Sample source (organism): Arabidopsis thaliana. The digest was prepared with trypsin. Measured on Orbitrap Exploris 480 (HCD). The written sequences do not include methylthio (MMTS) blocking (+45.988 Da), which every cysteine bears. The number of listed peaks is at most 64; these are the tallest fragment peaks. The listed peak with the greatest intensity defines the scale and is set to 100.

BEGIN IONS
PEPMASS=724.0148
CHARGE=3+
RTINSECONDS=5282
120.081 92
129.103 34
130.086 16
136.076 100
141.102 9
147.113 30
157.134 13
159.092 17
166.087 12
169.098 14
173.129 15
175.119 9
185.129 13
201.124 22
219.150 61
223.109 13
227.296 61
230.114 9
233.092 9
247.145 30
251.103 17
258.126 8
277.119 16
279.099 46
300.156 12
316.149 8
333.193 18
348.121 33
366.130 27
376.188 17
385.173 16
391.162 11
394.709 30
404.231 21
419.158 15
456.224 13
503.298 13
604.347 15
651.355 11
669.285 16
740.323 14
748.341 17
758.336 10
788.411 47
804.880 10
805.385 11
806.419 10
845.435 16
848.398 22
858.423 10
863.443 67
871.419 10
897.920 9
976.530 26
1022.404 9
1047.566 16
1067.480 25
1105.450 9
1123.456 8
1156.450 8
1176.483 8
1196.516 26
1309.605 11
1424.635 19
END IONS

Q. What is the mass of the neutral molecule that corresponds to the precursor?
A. Neutral mass = 3 × (m/z − 1.00728) = 2169.023 Da.

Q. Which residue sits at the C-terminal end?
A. Lysine, written K.

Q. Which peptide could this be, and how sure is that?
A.
1. VFEVSLADLQ[Deamidated]GDEDNAYRK: firm

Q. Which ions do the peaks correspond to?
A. {"136.076": "imm(Y)", "120.081": "imm(F)", "219.150": "a2", "129.103": "y1-H2O", "247.145": "b2", "147.113": "y1", "1196.516": "y10", "1067.480": "y9", "848.398": "y15²⁺", "1424.635": "y12", "376.188": "b3", "748.341": "y13²⁺", "130.086": "y1-NH3", "300.156": "int LAD", "805.385": "y14²⁺ iso1", "1309.605": "y11", "651.355": "y5", "804.880": "y14²⁺", "316.149": "int EVS"}

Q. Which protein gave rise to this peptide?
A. Small ribosomal subunit protein eS1z (RPS3AA, Q9CAV0), residues 65 to 83.

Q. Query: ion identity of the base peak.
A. At m/z 136.076 the ion is imm(Y), which denotes the immonium ion of tyrosine.

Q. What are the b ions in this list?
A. b2 and b3.